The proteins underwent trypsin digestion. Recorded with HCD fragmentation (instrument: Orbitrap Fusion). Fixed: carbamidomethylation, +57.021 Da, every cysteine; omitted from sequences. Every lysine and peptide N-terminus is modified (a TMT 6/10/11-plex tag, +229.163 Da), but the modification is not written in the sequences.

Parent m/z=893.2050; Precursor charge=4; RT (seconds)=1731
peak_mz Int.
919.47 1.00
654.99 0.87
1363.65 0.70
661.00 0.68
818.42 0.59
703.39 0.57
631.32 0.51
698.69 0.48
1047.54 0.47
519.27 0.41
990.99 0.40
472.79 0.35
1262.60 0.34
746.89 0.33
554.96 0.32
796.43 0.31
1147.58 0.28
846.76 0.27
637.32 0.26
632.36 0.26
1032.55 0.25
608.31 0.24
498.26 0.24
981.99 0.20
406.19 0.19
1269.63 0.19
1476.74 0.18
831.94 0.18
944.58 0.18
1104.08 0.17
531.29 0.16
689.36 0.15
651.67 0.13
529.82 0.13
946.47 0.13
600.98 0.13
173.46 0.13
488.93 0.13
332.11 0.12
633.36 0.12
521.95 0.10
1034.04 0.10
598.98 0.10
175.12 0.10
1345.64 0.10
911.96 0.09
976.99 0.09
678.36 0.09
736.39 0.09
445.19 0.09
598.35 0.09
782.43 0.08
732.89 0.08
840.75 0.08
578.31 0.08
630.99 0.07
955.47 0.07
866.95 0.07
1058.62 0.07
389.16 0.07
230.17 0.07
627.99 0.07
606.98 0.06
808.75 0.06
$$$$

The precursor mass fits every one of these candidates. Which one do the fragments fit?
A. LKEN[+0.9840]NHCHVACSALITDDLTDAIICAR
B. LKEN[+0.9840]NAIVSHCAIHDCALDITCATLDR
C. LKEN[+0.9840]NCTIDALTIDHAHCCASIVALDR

Pick A, LKEN[+0.9840]NHCHVACSALITDDLTDAIICAR.

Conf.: strong
Labelled peaks:
175.12	y_1
406.19	y_3
519.27	y_4
703.39	y_6
818.42	y_7
919.47	y_8
1032.55	y_9
1147.58	y_10
1262.60	y_11
1363.65	y_12
1476.74	y_13
944.58	b_4
472.79	b_4++
1058.62	b_5
529.82	b_5++
598.35	b_6++
678.36	b_7++
746.89	b_8++
498.26	b_8+++
796.43	b_9++
531.29	b_9+++
831.94	b_10++
554.96	b_10+++
911.96	b_11++
608.31	b_11+++
955.47	b_12++
637.32	b_12+++
990.99	b_13++
661.00	b_13+++
1047.54	b_14++
698.69	b_14+++
1104.08	b_15++
736.39	b_15+++
1269.63	b_18++
846.76	b_18+++
389.16	y_3-NH3
1345.64	y_12-H2O
946.47	b_12-H2O++
981.99	b_13-H2O++
332.11	int TDD
445.19	int ITDD
230.17	tag ion